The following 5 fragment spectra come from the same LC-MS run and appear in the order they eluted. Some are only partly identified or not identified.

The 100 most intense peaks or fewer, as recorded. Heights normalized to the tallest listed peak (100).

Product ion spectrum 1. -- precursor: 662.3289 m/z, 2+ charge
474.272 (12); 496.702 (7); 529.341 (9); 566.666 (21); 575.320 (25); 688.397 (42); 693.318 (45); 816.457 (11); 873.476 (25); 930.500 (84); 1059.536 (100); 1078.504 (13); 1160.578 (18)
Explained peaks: 474.272 [y4] | 575.320 [y5] | 688.397 [y6] | 816.457 [y7] | 873.476 [y8] | 930.500 [y9] | 1059.536 [y10] | 1160.578 [y11]
Candidates, best first:
#1 YTEGGQLTEAVR	very high, 99%
PTMs: none
Elemental formula: C56H90N16O21

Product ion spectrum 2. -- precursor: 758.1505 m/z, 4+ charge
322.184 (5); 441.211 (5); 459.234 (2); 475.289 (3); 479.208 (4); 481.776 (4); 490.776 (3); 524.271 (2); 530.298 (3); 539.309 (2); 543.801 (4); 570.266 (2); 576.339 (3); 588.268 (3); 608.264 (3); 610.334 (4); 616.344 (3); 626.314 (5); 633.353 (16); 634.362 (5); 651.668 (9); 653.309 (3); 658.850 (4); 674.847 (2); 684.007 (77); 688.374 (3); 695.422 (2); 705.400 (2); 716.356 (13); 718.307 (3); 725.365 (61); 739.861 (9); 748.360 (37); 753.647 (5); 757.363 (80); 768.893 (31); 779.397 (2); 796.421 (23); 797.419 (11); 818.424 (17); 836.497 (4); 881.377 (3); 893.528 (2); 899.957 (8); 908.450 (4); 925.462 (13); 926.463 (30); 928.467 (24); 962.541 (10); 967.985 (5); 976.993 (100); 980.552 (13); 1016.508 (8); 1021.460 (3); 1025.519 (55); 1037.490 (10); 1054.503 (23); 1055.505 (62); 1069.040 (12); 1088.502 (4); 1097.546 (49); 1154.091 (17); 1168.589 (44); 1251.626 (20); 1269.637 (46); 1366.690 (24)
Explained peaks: 543.801 [y10²⁺] | 658.850 [y12²⁺] | 768.893 [y14²⁺] | 818.424 [y15²⁺] | 899.957 [y16²⁺] | 928.467 [y17²⁺] | 976.993 [y18²⁺] | 651.668 [y18³⁺] | 1025.519 [y19²⁺] | 684.007 [y19³⁺] | 1069.040 [y20²⁺] | 1097.546 [y21²⁺] | 1154.091 [y22²⁺] | 610.334 [b5] | 836.497 [b7] | 893.528 [b8] | 980.552 [b9] | 490.776 [b9²⁺] | 539.309 [b10²⁺] | 616.344 [b12²⁺] | 967.985 [y18-H2O²⁺] | 1016.508 [y19-H2O²⁺] | 705.400 [b6-H2O] | 962.541 [b9-H2O] | 481.776 [b9-H2O²⁺] | 530.298 [b10-H2O²⁺] | 753.647 [parent-H2O⁴⁺]
Candidates, best first:
#1 HTVSK(cam)LIGSPPGYVGYTEGGQLTEAVRR	very low, 30%

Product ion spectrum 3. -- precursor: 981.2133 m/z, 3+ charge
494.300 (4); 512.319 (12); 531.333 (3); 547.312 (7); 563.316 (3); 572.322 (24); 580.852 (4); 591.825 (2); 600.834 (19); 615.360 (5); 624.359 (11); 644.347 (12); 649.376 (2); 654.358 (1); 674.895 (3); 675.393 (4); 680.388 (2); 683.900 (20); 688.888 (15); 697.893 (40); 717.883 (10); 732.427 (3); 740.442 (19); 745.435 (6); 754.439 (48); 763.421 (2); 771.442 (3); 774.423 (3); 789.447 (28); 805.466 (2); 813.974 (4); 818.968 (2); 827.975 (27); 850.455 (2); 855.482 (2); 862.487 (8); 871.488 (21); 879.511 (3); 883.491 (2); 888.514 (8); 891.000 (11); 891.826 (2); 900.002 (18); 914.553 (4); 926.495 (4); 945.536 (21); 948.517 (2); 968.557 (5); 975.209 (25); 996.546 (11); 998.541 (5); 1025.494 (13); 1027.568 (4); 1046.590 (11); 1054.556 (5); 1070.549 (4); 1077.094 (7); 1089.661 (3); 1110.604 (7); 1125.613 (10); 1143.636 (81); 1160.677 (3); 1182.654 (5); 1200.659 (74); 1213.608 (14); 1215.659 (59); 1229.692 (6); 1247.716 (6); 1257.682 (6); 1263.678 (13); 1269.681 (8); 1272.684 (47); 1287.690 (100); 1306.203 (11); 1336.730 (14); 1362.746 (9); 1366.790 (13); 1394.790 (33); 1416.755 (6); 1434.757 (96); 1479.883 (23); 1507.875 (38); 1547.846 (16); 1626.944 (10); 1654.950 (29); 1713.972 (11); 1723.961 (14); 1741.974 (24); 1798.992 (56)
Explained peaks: 547.312 [y5] | 732.427 [y6] | 789.447 [y7] | 888.514 [y8] | 945.536 [y9] | 1046.590 [y10] | 1143.636 [y11] | 572.322 [y11²⁺] | 1200.659 [y12] | 600.834 [y12²⁺] | 1287.690 [y13] | 644.347 [y13²⁺] | 1434.757 [y14] | 717.883 [y14²⁺] | 1547.846 [y15] | 774.423 [y15²⁺] | 1215.659 [y23²⁺] | 1272.684 [y24²⁺] | 1336.730 [y25²⁺] | 512.319 [b5] | 879.511 [b8] | 1089.661 [b10] | 1160.677 [b11] | 580.852 [b11²⁺] | 1247.716 [b12] | 624.359 [b12²⁺] | 1394.790 [b13] | 697.893 [b13²⁺] | 1507.875 [b14] | 754.439 [b14²⁺] | 1654.950 [b15] | 827.975 [b15²⁺] | 1741.974 [b16] | 871.488 [b16²⁺] | 1798.992 [b17] | 900.002 [b17²⁺] | 948.517 [b18²⁺] | 1027.568 [b20²⁺] | 1077.094 [b21²⁺] | 1306.203 [b25²⁺] | 1362.746 [b26²⁺] | 771.442 [y7-H2O] | 1125.613 [y11-H2O] | 563.316 [y11-H2O²⁺] | 1182.654 [y12-H2O] | 591.825 [y12-H2O²⁺] | 1269.681 [y13-H2O] | 1416.755 [y14-H2O] | 1263.678 [y24-H2O²⁺] | 862.487 [b8-NH3] | 615.360 [b12-H2O²⁺] | 688.888 [b13-H2O²⁺] | 745.435 [b14-H2O²⁺] | 818.968 [b15-H2O²⁺] | 1723.961 [b16-H2O] | 891.000 [b17-H2O²⁺] | 1366.790 [a13] | 1479.883 [a14] | 1626.944 [a15] | 1713.972 [a16] | 975.209 [parent-H2O³⁺] | 649.376 [internal PNRPIA]
Candidates, best first:
#1 VGLKNPNRPIASFIFSGPTGVGK(cam)SELAK	moderate, 70%

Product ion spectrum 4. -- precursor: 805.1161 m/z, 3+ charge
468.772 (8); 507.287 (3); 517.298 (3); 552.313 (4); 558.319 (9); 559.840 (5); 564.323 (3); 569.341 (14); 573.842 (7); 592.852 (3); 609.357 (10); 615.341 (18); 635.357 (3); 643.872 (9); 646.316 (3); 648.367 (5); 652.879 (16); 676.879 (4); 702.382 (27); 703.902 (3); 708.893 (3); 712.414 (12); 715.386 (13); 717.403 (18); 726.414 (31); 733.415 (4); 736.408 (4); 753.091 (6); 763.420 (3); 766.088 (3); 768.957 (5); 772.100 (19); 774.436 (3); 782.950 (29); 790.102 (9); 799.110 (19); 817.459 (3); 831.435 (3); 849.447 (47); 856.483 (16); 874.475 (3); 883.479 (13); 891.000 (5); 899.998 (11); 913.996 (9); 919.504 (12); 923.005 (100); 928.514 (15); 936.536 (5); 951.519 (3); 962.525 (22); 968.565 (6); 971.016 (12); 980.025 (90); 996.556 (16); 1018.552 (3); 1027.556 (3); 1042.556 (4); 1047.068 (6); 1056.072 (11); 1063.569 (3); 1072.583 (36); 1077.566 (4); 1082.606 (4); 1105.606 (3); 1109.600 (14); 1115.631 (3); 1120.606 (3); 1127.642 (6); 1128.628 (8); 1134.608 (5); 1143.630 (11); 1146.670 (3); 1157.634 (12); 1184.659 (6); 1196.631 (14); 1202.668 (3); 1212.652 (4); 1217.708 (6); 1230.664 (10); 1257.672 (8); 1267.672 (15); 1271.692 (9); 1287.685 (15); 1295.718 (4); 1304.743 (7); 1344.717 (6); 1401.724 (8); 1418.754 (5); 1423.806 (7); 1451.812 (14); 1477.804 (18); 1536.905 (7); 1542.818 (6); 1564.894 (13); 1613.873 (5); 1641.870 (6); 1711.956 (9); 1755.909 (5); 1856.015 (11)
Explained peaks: 558.319 [y6] | 615.341 [y7] | 702.382 [y8] | 849.447 [y9] | 962.525 [y10] | 1109.600 [y11] | 1196.631 [y12] | 1267.672 [y13] | 1477.804 [y15] | 817.459 [y16²⁺] | 874.475 [y17²⁺] | 923.005 [y18²⁺] | 980.025 [y19²⁺] | 1072.583 [y20²⁺] | 715.386 [y20³⁺] | 1157.634 [y22²⁺] | 569.341 [b5] | 936.536 [b8] | 468.772 [b8²⁺] | 517.298 [b9²⁺] | 1146.670 [b10] | 573.842 [b10²⁺] | 1217.708 [b11] | 609.357 [b11²⁺] | 1304.743 [b12] | 652.879 [b12²⁺] | 1451.812 [b13] | 726.414 [b13²⁺] | 1564.894 [b14] | 782.950 [b14²⁺] | 1711.956 [b15] | 856.483 [b15²⁺] | 899.998 [b16²⁺] | 1856.015 [b17] | 928.514 [b17²⁺] | 1027.556 [b19²⁺] | 1056.072 [b20²⁺] | 1105.606 [b21²⁺] | 831.435 [y9-H2O] | 913.996 [y18-H2O²⁺] | 971.016 [y19-H2O²⁺] | 1063.569 [y20-H2O²⁺] | 1120.606 [y21-NH3²⁺] | 552.313 [b5-NH3] | 919.504 [b8-NH3] | 643.872 [b12-H2O²⁺] | 717.403 [b13-H2O²⁺] | 774.436 [b14-NH3²⁺] | 891.000 [b16-H2O²⁺] | 1018.552 [b19-H2O²⁺] | 1047.068 [b20-H2O²⁺] | 1423.806 [a13] | 1536.905 [a14] | 799.110 [parent-H2O³⁺]
Candidates, best first:
#1 VGLK(cam)NPNRPIASFIFSGPTGVGK	high, 90%
PTMs: carbamidomethylation on K4
Elemental formula: C110H177N31O30

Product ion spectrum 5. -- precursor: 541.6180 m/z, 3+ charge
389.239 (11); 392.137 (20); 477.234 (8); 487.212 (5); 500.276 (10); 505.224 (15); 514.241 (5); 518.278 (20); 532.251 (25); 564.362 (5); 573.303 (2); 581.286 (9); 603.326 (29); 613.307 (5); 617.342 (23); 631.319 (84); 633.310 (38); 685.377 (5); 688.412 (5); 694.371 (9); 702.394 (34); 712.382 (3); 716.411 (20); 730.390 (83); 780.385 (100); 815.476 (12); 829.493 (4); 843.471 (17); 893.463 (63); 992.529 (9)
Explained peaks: 389.239 [y3] | 518.278 [y4] | 633.310 [y5] | 780.385 [y6] | 893.463 [y7] | 992.529 [y8] | 532.251 [b4] | 631.319 [b5] | 730.390 [b6] | 843.471 [b7] | 500.276 [y4-H2O] | 514.241 [b4-H2O] | 613.307 [b5-H2O] | 712.382 [b6-H2O] | 603.326 [a5] | 702.394 [a6] | 815.476 [a7]
Candidates, best first:
#1 (fo)-RPYSVVLFDEIEK	high, 85%
PTMs: formylation on the N-terminus
Elemental formula: C75H115N17O23

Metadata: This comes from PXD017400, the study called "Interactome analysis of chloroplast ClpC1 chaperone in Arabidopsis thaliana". The analysed material came from Arabidopsis thaliana. In vivo substrate trapping of the chloroplast chaperone CLPC1 in Arabidopsis thaliana. Rosette leaf extracts from plants expressing STREPII-tagged CLPC1 wild type or a Walker B trap mutant were affinity purified and analysed by gel-slice LC-MS/MS to find enriched interactors. Sample details: material: rosette leaf, StrepTactin affinity eluate. The digesting enzyme was trypsin. Acquisition was done on Q Exactive.